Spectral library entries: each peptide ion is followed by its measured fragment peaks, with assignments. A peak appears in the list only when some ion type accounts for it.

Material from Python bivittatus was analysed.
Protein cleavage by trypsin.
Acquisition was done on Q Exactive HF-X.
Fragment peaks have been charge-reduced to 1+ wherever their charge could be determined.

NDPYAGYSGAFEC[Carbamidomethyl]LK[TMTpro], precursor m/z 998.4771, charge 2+
    120.08 [8] immonium F
    136.08 [28] immonium Y
    202.08 [7] a2
    213.09 [4] int DP
    230.08 [23] b2
    233.13 [77] int PY-CO
    235.11 [4] int YA
    261.12 [62] int PY
    292.13 [5] int YAG
    305.21 [16] tag ion
    309.12 [7] b3-H2O
    310.10 [19] b3-NH3
    327.13 [45] b3
    332.16 [47] int PYA
    376.15 [7] int DPY
    379.16 [6] int AGYS
    389.18 [21] int PYAG
    447.19 [4] int DPYA
    451.32 [100] y1
    462.20 [11] a4
    473.17 [13] b4-NH3
    490.19 [11] b4
    544.20 [5] b5-NH3
    552.24 [7] int PYAGY
    561.23 [21] b5
    564.40 [46] y2
    601.22 [7] b6-NH3
    618.25 [15] b6
    639.28 [6] int PYAGYS
    724.43 [69] y3
    781.32 [14] b7
    835.47 [8] y4-H2O
    853.48 [56] y4
    1000.55 [69] y5
    1071.58 [24] y6
    1128.60 [61] y7
    1197.62 [8] y8-H2O
    1215.64 [85] y8
    1378.70 [21] y9
    1435.72 [57] y10
    1506.76 [28] y11
    1766.87 [15] y13
Confidence: 0.99